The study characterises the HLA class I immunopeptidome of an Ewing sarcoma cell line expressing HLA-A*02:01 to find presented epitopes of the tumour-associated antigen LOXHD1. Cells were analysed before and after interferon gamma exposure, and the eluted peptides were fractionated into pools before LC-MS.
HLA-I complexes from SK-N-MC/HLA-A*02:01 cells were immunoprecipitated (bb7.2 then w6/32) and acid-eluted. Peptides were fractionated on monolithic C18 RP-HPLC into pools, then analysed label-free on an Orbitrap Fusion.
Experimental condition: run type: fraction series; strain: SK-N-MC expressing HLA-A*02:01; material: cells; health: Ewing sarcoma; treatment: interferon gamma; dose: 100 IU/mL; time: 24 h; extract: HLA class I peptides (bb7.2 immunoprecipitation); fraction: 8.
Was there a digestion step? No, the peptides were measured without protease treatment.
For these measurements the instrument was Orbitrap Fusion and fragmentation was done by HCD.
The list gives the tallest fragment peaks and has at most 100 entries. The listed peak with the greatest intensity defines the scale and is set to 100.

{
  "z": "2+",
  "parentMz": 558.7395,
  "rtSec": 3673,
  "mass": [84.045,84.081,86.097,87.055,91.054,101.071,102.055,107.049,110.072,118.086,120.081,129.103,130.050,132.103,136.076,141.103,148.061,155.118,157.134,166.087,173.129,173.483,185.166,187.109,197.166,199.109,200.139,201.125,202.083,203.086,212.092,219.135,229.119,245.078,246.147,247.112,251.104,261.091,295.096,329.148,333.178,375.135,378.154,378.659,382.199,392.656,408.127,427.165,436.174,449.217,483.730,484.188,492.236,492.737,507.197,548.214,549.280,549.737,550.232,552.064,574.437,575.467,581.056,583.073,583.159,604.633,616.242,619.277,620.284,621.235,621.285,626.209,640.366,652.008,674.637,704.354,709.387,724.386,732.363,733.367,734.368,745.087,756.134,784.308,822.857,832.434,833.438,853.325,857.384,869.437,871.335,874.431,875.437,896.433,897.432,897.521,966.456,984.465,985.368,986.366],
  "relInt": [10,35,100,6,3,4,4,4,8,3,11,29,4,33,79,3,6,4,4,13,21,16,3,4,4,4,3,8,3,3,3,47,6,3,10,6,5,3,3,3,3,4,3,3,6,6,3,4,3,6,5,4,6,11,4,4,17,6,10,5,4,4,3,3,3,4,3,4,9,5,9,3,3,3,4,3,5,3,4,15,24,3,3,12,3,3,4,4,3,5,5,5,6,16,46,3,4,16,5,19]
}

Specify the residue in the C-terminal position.
L/I (leucine or isoleucine).

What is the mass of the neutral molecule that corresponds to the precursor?
1115.464 Da, the result of (m/z minus 1.00728) times 2.

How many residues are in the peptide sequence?
9 residues long.

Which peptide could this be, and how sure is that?
VM(ox)MENYSNL, 90% or VMM(ox)ENYSNL, 5%
The fragments leave the site open.

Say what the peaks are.
E-18 immonium	84.045
L/I immonium	86.097
N immonium	87.055
E immonium	102.055
y1	132.103
Y immonium	136.076
y2-17	229.119
y2	246.147
b2	247.112
y3	333.178
int(MEN)	375.135
b3	378.154
int(M(ox)ME)	408.127
b4	507.197
prec-18(2+)	549.737
prec-17(2+)	550.232
b5	621.235
b6	784.308
b7-18	853.325
b7	871.335
b8	985.368

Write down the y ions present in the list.
y1, y2 and y3.

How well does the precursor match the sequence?
m/z (calc) = 558.7386; error = +1.5 ppm.

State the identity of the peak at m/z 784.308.
The peak at m/z 784.308 belongs to b6, i.e. the first 6 residues (VMMENY), charge 1+.